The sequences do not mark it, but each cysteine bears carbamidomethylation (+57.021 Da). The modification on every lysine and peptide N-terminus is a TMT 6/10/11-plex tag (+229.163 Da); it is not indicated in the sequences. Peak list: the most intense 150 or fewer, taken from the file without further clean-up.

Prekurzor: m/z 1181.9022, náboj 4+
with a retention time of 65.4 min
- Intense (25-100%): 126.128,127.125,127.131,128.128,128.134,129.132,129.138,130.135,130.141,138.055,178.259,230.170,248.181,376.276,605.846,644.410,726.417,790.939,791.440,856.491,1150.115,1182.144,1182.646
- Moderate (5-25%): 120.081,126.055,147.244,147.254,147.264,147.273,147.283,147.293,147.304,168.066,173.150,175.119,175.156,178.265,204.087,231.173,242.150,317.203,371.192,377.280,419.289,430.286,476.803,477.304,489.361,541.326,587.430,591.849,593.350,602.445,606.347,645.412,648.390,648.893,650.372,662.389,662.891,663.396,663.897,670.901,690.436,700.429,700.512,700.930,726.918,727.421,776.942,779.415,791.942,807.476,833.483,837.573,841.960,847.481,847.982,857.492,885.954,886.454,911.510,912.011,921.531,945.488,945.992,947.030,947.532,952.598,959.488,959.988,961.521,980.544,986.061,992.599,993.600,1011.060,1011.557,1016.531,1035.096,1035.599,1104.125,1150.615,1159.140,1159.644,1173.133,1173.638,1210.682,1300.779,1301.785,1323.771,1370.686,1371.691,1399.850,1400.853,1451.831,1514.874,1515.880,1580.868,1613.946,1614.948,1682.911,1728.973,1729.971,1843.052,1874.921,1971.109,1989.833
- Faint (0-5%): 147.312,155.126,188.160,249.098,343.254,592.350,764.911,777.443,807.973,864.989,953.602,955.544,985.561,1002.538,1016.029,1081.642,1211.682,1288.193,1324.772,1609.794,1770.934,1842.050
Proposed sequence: KLHDEEIQELQAQIQEQHVQIDVDVSKPDLTAALR, confident
Mods: only the fixed ones | Precursor error: +0.9 ppm | Bonds covered: 24 of 34 | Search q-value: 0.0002 | Organism: Cricetulus griseus | Measured neutral mass: 4723.580 Da
Fragment matches:
230.17  cleaved tag
129.13  reporter ion
128.13  reporter ion
128.13  reporter ion
605.85  b6²⁺
129.14  reporter ion
130.14  reporter ion
790.94  b9²⁺
127.13  reporter ion
127.13  reporter ion
126.13  reporter ion
130.14  reporter ion
791.44  b9²⁺ iso1
644.41  y6
726.42  b8²⁺
856.49  y8
476.80  b4²⁺
662.39  b7²⁺
175.12  y1
847.48  b10²⁺
726.92  b8²⁺ iso1
606.35  b6²⁺ iso1
911.51  b11²⁺
700.43  y11²⁺
912.01  b11²⁺ iso1
952.60  b4
1399.85  y11
847.98  b10²⁺ iso1
857.49  y8 iso1
663.40  b7²⁺ iso2
587.43  b1
807.48  y13²⁺
947.03  b12²⁺
947.53  b12²⁺ iso1
1011.06  b13²⁺
662.89  b7²⁺ iso1
645.41  y6 iso1
477.30  b4²⁺ iso1
791.94  b9²⁺ iso2
921.53  y15²⁺
1035.60  y17²⁺ iso1
242.15  int. IQ
1514.87  y12
700.51  b2
1035.10  y17²⁺
1400.85  y11 iso1
1210.68  b6
541.33  b5²⁺
1159.64  y19-NH3²⁺ iso1
1728.97  y14
663.90  b7²⁺ iso3
1300.78  y10
1614.95  y13 iso1
1451.83  b8
700.93  y11²⁺ iso1
1580.87  b9
1613.95  y13
1729.97  y14 iso1
986.06  y16²⁺ iso1
727.42  b8²⁺ iso2
1515.88  y12 iso1
1843.05  y15 iso1
1159.14  y19-NH3²⁺
231.17  cleaved tag iso1
1011.56  b13²⁺ iso1
419.29  b3²⁺
1323.77  b7
371.19  int. EIQ
837.57  b3
1301.79  y10 iso1
953.60  b4 iso1
1081.64  b5
1842.05  y15
864.99  y14²⁺
1211.68  b6 iso1
807.97  y13²⁺ iso1
1324.77  b7 iso1
1002.54  b13-NH3²⁺
985.56  y16²⁺

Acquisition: The sample was prepared from Cricetulus griseus. Digestion protease: trypsin. Acquisition details: instrument Orbitrap Fusion Lumos, fragmentation HCD.